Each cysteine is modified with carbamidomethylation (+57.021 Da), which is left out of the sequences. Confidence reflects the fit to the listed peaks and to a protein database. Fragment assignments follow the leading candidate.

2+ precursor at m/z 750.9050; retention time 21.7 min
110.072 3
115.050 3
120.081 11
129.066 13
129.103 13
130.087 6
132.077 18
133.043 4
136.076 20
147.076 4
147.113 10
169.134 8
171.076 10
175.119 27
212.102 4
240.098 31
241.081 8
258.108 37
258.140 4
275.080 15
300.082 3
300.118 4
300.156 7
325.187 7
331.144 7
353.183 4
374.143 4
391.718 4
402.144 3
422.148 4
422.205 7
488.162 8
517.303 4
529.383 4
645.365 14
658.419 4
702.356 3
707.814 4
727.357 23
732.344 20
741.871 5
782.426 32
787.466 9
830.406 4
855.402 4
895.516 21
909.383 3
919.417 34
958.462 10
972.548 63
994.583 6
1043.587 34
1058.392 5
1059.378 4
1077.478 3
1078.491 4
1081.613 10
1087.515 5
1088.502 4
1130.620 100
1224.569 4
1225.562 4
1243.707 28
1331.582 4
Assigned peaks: [(175.119, "y1 +R"), (529.383, "y4 +LIK"), (658.419, "y5 +E"), (787.466, "y6 +E"), (972.548, "y8 +GQ"), (1043.587, "y9 +A"), (1130.620, "y10 +S"), (1243.707, "y11 +I"), (258.108, "b2 +EQ"), (240.098, "b2-H2O"), (241.081, "b2-NH3"), (353.183, "b3-H2O"), (129.066, "int(AG)")]
Potential peptides:
* EQISAGQEELIKR (0.99)
Molecular formula: C63H109N19O23; Monoisotopic mass: 1499.7944 Da; Mass error: +0.7 ppm; Share of listed intensity explained: 46%; Bond coverage: 8 of 12; Protein's organism: Apis mellifera; Measured neutral mass: 1499.795 Da

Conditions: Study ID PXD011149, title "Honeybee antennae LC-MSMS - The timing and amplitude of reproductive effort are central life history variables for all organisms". The sample originates from Apis mellifera. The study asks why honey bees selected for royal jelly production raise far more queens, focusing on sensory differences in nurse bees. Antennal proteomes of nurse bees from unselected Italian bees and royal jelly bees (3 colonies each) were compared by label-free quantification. Digestion enzyme: trypsin. The mass spectrometer was Q Exactive.